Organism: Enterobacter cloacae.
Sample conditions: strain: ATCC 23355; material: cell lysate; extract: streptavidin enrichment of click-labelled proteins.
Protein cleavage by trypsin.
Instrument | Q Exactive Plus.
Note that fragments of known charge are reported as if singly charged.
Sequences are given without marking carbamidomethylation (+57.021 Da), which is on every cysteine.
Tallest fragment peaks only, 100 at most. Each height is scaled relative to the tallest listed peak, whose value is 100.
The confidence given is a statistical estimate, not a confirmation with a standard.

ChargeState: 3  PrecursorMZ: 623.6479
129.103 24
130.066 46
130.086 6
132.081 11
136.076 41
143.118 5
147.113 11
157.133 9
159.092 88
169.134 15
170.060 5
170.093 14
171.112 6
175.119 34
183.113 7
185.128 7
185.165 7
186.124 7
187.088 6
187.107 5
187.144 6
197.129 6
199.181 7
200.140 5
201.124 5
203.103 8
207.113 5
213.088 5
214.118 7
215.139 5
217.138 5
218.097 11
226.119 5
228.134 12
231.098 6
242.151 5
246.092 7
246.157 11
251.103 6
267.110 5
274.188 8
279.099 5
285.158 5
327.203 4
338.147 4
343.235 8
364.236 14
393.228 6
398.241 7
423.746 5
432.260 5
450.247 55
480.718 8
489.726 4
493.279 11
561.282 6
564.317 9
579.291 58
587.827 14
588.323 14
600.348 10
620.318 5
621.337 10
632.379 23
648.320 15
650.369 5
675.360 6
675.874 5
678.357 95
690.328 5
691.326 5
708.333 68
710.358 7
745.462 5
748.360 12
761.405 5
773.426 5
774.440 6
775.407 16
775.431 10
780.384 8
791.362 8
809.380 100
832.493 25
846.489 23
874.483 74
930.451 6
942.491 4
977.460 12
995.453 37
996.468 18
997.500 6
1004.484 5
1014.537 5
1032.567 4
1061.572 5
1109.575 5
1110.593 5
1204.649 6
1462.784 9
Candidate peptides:
  LIHEAGGPVWTEEGFAR (prob. 0.99)
Monoisotopic mass: 1867.9217 Da; Error: +0.1 ppm; Matched intensity: 59%; Cleavages seen: 14 of 16; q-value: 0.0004; Protein match: RNA helicase (hrpA, A0A7H8UH52); Protein's organism: Enterobacter cloacae; Order not fixed by the main ion series: L1-H3
Annotation: 175.12: y1, 246.16: y2, 393.23: y3, 450.25: y4, 579.29: y5, 708.33: y6, 809.38: y7, 995.45: y8, 364.24: b3, 493.28: b4, 564.32: b5, 621.34: b6, 678.36: b7, 775.41: b8, 874.48: b9, 710.36: b13(2+), 561.28: y5-H2O, 690.33: y6-H2O, 791.36: y7-H2O, 977.46: y8-H2O, 489.73: y8-NH3(2+), 199.18: a2, 650.37: a7, 846.49: a9, 169.13: PV-CO internal, 197.13: PV internal, 203.10: TE-CO internal, 213.09: TE-H2O internal, 231.10: TE internal, 267.11: HE internal, 338.15: HEA internal, 159.09: immonium W, 996.47: y8+i